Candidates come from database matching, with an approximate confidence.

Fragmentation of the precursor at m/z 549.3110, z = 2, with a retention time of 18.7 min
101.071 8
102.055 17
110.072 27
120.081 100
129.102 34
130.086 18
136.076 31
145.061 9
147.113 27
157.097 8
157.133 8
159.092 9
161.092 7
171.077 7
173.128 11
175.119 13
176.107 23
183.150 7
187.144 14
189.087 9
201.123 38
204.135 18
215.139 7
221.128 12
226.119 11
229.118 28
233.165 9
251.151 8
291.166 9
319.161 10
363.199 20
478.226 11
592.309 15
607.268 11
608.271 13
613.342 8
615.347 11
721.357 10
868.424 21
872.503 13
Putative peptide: PQALMLAPTR, long shot, 25%
Fragment ions: y1 (175.119); y8 (872.503); b2 (226.119); imm Q (101.071)

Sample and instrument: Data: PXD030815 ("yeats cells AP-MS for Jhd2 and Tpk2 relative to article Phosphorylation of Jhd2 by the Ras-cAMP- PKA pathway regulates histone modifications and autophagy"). Sample from Saccharomyces cerevisiae. Experimental condition: material: affinity-purified protein complexes from cell lysate; medium: YPD rich medium; time: grown to OD600 1.0; extract: anti-FLAG or IgG bead affinity purification, on-bead trypsin digest. Protease for the digest: trypsin. Setup: Q Exactive HF, HCD.